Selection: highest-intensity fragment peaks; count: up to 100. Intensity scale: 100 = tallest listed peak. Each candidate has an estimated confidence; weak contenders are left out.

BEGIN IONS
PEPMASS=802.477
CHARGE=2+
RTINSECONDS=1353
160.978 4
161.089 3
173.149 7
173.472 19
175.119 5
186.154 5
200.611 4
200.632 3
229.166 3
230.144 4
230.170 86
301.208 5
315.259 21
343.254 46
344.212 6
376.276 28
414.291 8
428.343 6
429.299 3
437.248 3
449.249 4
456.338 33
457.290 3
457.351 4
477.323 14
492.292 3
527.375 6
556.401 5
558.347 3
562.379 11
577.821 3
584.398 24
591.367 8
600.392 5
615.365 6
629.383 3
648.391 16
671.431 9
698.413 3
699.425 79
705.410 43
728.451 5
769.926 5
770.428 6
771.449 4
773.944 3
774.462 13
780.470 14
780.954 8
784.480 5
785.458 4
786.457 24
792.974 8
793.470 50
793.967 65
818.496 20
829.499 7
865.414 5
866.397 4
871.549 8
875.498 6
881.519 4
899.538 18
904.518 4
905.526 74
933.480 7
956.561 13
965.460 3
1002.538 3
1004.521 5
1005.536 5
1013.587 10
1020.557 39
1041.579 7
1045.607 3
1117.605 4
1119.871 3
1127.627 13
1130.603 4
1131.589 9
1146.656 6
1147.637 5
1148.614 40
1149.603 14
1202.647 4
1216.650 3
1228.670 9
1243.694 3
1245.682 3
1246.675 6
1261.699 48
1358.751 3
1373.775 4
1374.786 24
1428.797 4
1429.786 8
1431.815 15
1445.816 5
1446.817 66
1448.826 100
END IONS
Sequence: [+229.1629]-LLQDSLGGNTK[+229.1629]
Match confidence: near certain
Theoretical neutral mass: 1602.9347 Da | Cleavages seen: 10 of 10 | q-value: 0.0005 | Order taken from the database: none
Ion assignments:
- cleaved tag, 230.17
- a1, 315.26
- b1, 343.25
- y1, 376.28
- a2, 428.34
- b2, 456.34
- y2, 477.32
- a3, 556.40
- b3, 584.40
- y3, 591.37
- y4, 648.39
- a4, 671.43
- b4, 699.43
- y5, 705.41
- b5, 786.46
- parent-H2O++, 793.47
- parent-NH3++, 793.97
- y6, 818.50
- a6, 871.55
- b6-H2O, 881.52
- b6, 899.54
- y7, 905.53
- b7, 956.56
- y8-H2O, 1002.54
- b8, 1013.59
- y8, 1020.56
- b9, 1127.63
- y9-H2O, 1130.60
- y9-NH3, 1131.59
- y9, 1148.61
- b10, 1228.67
- y10-H2O, 1243.69
- y10, 1261.70

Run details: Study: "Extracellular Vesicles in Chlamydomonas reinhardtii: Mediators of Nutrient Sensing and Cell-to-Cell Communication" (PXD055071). The specimen is from Chlamydomonas reinhardtii. Experimental condition: material: extracellular vesicles from culture medium. The digest was prepared with trypsin. Setup: Orbitrap Fusion, HCD.